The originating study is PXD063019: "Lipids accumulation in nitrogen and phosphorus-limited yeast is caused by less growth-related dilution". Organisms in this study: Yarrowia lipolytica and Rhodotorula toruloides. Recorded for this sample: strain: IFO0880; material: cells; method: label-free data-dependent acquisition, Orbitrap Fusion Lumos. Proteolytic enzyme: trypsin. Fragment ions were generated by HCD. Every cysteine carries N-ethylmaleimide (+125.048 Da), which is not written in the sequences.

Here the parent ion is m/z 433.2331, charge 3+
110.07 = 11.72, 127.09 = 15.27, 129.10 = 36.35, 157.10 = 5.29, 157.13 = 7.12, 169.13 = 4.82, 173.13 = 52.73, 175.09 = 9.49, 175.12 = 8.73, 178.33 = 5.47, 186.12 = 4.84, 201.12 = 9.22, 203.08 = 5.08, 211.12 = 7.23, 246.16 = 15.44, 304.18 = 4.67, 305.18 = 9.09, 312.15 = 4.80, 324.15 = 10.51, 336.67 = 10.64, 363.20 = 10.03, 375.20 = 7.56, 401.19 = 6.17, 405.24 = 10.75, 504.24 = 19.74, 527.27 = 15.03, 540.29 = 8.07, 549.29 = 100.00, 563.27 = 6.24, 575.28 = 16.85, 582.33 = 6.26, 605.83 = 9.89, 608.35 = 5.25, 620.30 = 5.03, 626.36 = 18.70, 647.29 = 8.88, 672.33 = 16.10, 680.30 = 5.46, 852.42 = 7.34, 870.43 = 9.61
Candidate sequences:
#1 SLARPTPAEEAR - near certain
Modifications: none; Chemical formula: C54H92N18O19; Calculated monoisotopic mass: 1296.6786 Da; Intensity explained: 59%; Cleavages seen: 9 of 11; Protein: KRI1-like family C-terminal-domain containing protein (FGENESH: predicted gene_9.304, A0A0K3CK79); Location: 158-169; Species: Rhodotorula toruloides; Measured neutral mass: 1296.677 Da
Ion assignments: 173.13 = a2 | 175.12 = y1 | 201.12 = b2 | 246.16 = y2 | 336.67 = y6^2 | 375.20 = y3 | 504.24 = y4 | 540.29 = y10-H2O^2 | 549.29 = y10^2 | 575.28 = y5 | 605.83 = y11^2 | 608.35 = b6-H2O | 626.36 = b6 | 672.33 = y6 | 852.42 = y8-H2O | 870.43 = y8